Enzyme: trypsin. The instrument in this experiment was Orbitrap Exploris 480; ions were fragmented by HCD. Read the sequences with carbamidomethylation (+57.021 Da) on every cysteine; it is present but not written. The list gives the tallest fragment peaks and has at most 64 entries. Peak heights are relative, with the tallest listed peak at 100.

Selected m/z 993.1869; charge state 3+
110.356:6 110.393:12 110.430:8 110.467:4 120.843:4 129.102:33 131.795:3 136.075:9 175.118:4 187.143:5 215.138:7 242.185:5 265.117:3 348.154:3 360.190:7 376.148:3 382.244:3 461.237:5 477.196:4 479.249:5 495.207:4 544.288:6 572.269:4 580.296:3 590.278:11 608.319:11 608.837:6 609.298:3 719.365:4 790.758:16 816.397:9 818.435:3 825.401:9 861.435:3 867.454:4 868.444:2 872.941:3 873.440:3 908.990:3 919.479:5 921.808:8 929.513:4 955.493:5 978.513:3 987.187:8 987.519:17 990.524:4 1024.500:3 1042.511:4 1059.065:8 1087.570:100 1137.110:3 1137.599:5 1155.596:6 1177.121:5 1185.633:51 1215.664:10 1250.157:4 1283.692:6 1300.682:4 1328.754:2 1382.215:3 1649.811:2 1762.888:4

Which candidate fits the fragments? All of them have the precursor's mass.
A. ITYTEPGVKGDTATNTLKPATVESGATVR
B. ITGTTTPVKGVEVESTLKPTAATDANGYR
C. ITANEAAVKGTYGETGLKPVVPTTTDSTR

Candidate A.

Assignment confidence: 99%
Fragment ions:
136.08 Y immonium
175.12 y1
187.14 a2
215.14 b2
242.19 internal LK
265.12 internal TY
360.19 y7 2+
382.24 internal PGVK
461.24 b4-H2O
479.25 b4
495.21 internal TYTE
544.29 y11 2+
590.28 b5-H2O
719.37 y7
816.40 b16-H2O 2+
818.44 y8
825.40 b16 2+
861.44 b8
867.45 y26 3+
872.94 b17-H2O 2+
873.44 b17-NH3 2+
908.99 y18 2+
919.48 y9
921.81 y27 3+
955.49 y28 3+
987.19 prec-H2O 3+
987.52 prec-NH3 3+
990.52 y10
1059.07 y21 2+
1087.57 y11
1137.11 y23 2+
1177.12 y24-NH3 2+
1185.63 y24 2+
1215.66 y12
1250.16 y25 2+
1300.68 y26 2+
1328.75 y13
1382.22 y27 2+
1649.81 b16
1762.89 b17